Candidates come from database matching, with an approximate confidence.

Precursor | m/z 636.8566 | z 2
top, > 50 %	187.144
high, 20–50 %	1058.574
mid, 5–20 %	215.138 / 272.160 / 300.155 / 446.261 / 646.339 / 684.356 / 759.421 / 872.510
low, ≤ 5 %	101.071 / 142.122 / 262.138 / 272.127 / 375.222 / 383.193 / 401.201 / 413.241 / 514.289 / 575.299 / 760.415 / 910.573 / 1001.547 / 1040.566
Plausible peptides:
* TIGELIAEALDK - secure
Calculated mass: 1271.6973 Da
Error: +1.1 ppm
Intensity explained: 93%
Bond coverage: 9 of 11
Protein's organism: Amycolatopsis mediterranei
Precursor neutral mass: 1271.699 Da
Order not fixed by the main ion series: T1-I2, D11-K12
Peaks accounted for:
- y2 +DK, 262.138
- y3 +L, 375.222
- y4 +A, 446.261
- y5 +E, 575.299
- y6 +A, 646.339
- y7 +I, 759.421
- y8 +L, 872.510
- y9 +E, 1001.547
- y10 +G, 1058.574
- b2 +TI, 215.138
- b3 +G, 272.160
- b4 +E, 401.201
- b5 +L, 514.289
- y10-H2O, 1040.566
- b4-H2O, 383.193
- a2, 187.144
- internal IGE, 300.155
- internal IGEL, 413.241

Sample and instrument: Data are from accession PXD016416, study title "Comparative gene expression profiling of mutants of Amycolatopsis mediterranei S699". The biological source of the sample is Amycolatopsis mediterranei S699. Sample details: material: cells. Proteins were proteolysed with trypsin. These spectra were measured on Q Exactive.